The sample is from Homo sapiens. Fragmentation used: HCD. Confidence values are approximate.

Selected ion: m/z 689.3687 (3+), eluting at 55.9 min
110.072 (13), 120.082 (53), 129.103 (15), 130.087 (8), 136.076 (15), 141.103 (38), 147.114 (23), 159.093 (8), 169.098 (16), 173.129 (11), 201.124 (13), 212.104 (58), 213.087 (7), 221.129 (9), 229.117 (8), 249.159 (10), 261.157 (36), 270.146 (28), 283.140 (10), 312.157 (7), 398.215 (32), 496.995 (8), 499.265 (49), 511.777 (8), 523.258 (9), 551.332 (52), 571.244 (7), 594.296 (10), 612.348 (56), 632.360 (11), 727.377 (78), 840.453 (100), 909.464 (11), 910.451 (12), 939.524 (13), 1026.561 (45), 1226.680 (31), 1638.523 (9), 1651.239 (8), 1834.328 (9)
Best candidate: APNPDVFVSLSVLDITHNK
Probability correct: 0.99
Mods: none; Molecular formula: C93H148N24O29; From protein: Toll-like receptor 5 (TLR5, O60602); Position in protein: 562-580; Precursor neutral mass: 2065.084 Da; Order taken from the database: A1-P2, P4-V6, F7-V8, S9-L10
Interpreted peaks: 147.114 y1 +K, 261.157 y2 +N, 398.215 y3 +H, 499.265 y4 +T, 612.348 y5 +I, 727.377 y6 +D, 840.453 y7 +L, 939.524 y8 +V, 1026.561 y9 +S, 1226.680 y11 +SL, 169.098 b2 +AP, 283.140 b3 +N, 594.296 b6 +PDV, 129.103 y1-H2O, 130.087 y1-NH3, 141.103 a2, 173.129 int SL-CO, 201.124 int SL, 212.104 int PN, 213.087 int PD, 229.117 int LD, 312.157 int PDV, 110.072 imm. H, 120.082 imm. F